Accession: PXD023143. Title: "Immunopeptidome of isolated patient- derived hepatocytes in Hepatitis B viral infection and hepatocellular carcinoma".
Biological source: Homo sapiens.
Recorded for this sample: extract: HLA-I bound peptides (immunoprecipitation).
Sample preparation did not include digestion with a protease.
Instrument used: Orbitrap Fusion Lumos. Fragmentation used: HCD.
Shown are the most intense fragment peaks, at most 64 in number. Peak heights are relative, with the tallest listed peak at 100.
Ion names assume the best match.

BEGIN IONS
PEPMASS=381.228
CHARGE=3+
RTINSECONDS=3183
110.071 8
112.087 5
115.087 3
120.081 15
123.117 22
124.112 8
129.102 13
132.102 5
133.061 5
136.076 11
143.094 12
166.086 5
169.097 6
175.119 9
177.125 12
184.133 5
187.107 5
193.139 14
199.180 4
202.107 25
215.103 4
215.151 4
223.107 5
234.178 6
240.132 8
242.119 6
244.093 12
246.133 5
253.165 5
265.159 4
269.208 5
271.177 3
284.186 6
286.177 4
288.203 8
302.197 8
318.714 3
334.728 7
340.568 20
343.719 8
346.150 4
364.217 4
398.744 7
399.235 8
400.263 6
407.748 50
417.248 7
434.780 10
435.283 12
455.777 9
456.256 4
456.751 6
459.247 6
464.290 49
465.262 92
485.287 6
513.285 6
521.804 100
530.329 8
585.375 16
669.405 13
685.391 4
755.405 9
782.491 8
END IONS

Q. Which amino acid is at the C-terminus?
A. Leucine or isoleucine (L/I)

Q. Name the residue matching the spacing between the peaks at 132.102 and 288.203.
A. Taking the difference yields 156.101, in agreement with arginine (R), residue mass 156.101.

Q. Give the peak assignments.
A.
| m/z | ion |
|---|---|
| 521.80 | y8^2+ |
| 464.29 | y7^2+ |
| 669.41 | y5-NH3 |
| 455.78 | y7-NH3^2+ |
| 288.20 | y2 |
| 782.49 | y6-NH3 |
| 343.72 | y5^2+ |
| 399.24 | y3-H2O |
| 530.33 | y4 |
| 417.25 | y3 |
| 400.26 | y6^2+ |
| 513.29 | y8-NH3^2+ |
| 112.09 | imm(R-NH3) |
| 187.11 | a2 |
| 132.10 | y1 |
| 215.10 | b2 |
| 271.18 | y2-NH3 |

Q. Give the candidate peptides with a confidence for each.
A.
1. VDQLRLERL 99%

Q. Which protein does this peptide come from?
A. Fragile X messenger ribonucleoprotein 1 (FMR1, Q06787), residues 427 to 435.